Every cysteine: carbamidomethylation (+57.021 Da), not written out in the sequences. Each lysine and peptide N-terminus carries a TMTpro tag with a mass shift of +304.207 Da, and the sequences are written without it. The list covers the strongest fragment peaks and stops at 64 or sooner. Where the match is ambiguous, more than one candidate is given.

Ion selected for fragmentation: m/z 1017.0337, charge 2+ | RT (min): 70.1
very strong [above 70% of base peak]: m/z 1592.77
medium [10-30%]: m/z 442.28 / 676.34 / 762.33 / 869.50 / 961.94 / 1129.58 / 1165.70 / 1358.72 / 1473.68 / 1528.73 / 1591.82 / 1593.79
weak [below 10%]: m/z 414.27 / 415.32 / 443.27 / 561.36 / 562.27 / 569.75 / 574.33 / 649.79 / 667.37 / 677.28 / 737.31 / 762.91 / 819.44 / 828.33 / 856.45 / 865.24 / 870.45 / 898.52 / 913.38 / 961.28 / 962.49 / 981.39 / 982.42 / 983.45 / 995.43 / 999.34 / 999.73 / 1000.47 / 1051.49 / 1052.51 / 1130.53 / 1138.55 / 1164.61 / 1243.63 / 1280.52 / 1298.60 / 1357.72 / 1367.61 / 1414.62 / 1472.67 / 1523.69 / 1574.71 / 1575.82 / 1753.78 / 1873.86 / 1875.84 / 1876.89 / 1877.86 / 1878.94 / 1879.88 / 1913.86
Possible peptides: {"HPQSDIFLDDVTVSR": "99%"}
PTMs: only the fixed ones
Theoretical neutral mass: 2032.0550 Da
Precursor error: -1.1 ppm
Share of listed intensity explained: 31%
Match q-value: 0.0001
Neutral mass: 2032.053 Da
Stretches of unproven order: P2-Q3, S4-D5, L8-D9, V11-R15
Fragment matches:
414.27	a1
442.28	b1
443.27	b1+i
561.36	y5
667.37	b3
676.34	y6
677.28	y6+i
737.31	b4-NH3
869.50	b5
870.45	b5+i
1051.49	y9
1129.58	b7
1130.53	b7+i
1164.61	y10
1357.72	b9
1472.67	b10
1574.71	y14-NH3
1575.82	y14-NH3+i
1591.82	y14

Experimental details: Sample from Streptomyces formicae. Sample details: material: whole-cell biomass; medium: SFM agar; time: 5 days growth. The digest was prepared with trypsin. The instrument was Orbitrap Eclipse, and the fragmentation method was CID. Fragment tolerance: 0.5 m/z.